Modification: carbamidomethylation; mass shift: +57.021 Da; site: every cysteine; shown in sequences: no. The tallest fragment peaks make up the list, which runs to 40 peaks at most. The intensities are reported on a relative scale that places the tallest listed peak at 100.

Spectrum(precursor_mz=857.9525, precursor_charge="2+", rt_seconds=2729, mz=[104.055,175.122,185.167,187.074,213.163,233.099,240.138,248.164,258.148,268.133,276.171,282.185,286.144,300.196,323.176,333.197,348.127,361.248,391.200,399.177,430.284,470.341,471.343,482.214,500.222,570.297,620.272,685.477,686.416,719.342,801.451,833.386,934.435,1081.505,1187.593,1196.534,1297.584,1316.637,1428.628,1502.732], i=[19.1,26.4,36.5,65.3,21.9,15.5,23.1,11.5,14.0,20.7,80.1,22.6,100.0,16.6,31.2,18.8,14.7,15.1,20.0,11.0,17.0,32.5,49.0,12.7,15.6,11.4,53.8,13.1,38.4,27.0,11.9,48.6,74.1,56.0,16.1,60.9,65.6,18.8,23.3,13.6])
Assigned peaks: y2 +TK 248.164, y3 +L 361.248, y6 +PDI 686.416, y7 +D 801.451, y10 +EEQ 1187.593, y11 +E 1316.637, y13 +SV 1502.732, b2 +VI 213.163, b3 +S 300.196, b3-H2O 282.185, a2 185.167
Top candidate: VISVEEEQDPDILTK (99%)
Monoisotopic mass: 1713.8673 Da
Precursor error: +13.5 ppm
Share of listed intensity explained: 18%
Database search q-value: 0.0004
Protein: GntR family transcriptional regulator (CKN69_06450, A0A2R8A3E7)
Location: 93-107
Measured neutral mass: 1713.890 Da
Apparently also in the isolation window: EGVMTDFTNVNDDTR/2 at m/z 857.39, with y1 175.122, b2 187.074, y2 276.171, b3 286.144, y3 391.200, y5 620.272, y6 719.342, y7 833.386, y8 934.435, y9 1081.505, y10 1196.534, y11 1297.584, y12 1428.628

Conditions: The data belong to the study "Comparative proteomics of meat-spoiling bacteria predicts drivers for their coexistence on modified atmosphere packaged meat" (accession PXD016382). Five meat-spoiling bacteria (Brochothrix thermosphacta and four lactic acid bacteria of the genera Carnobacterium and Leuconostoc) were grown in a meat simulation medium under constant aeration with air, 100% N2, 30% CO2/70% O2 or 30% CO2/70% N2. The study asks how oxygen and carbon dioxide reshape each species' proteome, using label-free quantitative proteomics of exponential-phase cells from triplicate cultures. Conditions of this sample: material: bacterial cells; medium: meat simulation medium; time: exponential growth phase. Digest: trypsin. The instrument in this experiment was Q Exactive HF-X; ions were fragmented by HCD.